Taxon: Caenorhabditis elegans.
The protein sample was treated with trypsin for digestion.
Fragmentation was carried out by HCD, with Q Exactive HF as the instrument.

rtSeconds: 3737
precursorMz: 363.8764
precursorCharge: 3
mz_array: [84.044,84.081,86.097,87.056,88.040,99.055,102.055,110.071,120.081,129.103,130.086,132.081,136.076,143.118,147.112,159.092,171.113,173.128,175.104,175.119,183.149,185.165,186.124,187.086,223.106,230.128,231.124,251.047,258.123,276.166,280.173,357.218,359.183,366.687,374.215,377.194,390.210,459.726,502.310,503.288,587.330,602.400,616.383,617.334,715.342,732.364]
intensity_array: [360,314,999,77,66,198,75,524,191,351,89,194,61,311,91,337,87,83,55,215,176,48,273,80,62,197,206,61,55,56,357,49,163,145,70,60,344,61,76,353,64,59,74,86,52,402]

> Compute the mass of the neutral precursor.
Computed: 1088.607 Da. Method: (m/z − 1.00728) × 3.

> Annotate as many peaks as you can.
84.044 a1
84.081 imm. K-NH3
86.097 imm. L/I
87.056 imm. N
110.071 imm. H
175.119 y1
223.106 b2-NH3
276.166 y2
357.218 y6++
359.183 b3-H2O
377.194 b3
390.210 y3
503.288 y4
587.330 b5
616.383 y5

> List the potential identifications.
[Gln->pyro-Glu]-QKHPLINTR, probability 0.99